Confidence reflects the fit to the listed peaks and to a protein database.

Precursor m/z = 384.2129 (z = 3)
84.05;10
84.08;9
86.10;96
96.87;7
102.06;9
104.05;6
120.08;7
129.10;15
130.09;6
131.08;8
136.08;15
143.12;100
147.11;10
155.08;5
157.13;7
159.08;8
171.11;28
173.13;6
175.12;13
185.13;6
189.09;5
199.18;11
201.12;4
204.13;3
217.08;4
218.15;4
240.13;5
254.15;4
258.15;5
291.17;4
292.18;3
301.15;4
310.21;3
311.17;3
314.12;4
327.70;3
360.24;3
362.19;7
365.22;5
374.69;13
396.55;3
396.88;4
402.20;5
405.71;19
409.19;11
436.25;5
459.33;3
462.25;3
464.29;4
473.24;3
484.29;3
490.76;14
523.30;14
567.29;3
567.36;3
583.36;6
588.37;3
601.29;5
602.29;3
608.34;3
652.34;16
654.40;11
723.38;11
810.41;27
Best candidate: AVGLSAEYK(cam)R (90%)
Modified residues: carbamidomethylation on K9
Elemental formula: C50H83N15O16
Mass error: +2.3 ppm
Matched intensity: 65%
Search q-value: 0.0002
Measured neutral mass: 1149.617 Da
Residues the ladder does not order: A1-V2
Assignments: 84.05 imm E-18 | 86.10 imm L/I | 102.06 imm E | 131.08 int(SA-28) | 136.08 imm Y | 143.12 a2 | 159.08 int(SA) | 171.11 b2 | 173.13 int(LS-28) | 175.12 y1 | 201.12 int(LS) | 240.13 int(GLS-18) | 258.15 int(GLS) | 360.24 y2 | 362.19 y5^2 | 405.71 y6^2 | 462.25 y7^2 | 490.76 y8^2 | 523.30 y3 | 652.34 y4 | 723.38 y5 | 810.41 y6

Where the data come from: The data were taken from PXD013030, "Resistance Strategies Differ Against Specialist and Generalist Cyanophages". Sample details: organism: Synechococcus; treatment: cyanophage infection. Proteins were subjected to digestion with trypsin. Data were collected with HCD fragmentation on Q Exactive.